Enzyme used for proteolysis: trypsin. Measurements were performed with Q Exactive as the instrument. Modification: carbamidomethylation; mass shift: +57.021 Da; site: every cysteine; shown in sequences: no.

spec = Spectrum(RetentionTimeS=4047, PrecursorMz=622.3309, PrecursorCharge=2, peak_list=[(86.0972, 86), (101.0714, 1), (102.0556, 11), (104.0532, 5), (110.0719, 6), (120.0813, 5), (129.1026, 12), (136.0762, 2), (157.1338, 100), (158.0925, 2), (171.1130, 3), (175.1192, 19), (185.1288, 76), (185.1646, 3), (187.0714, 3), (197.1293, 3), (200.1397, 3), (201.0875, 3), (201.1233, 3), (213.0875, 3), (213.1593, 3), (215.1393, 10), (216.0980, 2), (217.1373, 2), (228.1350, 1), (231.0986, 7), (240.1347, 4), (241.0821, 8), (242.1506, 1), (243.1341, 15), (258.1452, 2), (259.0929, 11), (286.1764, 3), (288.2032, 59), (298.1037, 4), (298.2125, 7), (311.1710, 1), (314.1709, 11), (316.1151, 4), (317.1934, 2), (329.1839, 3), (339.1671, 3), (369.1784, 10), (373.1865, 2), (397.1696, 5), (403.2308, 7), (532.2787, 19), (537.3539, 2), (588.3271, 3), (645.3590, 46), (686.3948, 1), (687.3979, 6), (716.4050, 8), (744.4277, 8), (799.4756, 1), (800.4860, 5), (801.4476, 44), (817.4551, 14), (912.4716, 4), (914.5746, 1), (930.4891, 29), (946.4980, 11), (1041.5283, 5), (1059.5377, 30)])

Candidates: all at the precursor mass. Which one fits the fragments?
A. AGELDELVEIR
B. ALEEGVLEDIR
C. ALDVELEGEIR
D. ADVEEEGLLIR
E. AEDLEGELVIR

Option B, ALEEGVLEDIR. Number of matched b and y ions: 2 for A, 11 for B, 5 for C, 3 for D and 4 for E.

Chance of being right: 0.99
Identified fragments:
- y1, 175.1192
- y2, 288.2032
- y3, 403.2308
- y4, 532.2787
- y5, 645.3590
- y6, 744.4277
- y7, 801.4476
- y8, 930.4891
- y9, 1059.5377
- b2, 185.1288
- b3, 314.1709
- y1-NH3, 158.0925
- y8-H2O, 912.4716
- y9-H2O, 1041.5283
- a2, 157.1338
- a3, 286.1764
- VL-CO internal, 185.1646
- EG internal, 187.0714
- VL internal, 213.1593
- LE-CO internal, 215.1393
- EE-CO internal, 231.0986
- EE-H2O internal, 241.0821
- LE internal, 243.1341
- EE internal, 259.0929
- EEG-H2O internal, 298.1037
- EEG internal, 316.1151
- L/I immonium, 86.0972
- E immonium, 102.0556
Likely interfering peptide: IGSALLVNGAGLR [z=2] - b2 171.1130, b3 258.1452, b4 329.1839, y7 686.3948, y8 799.4756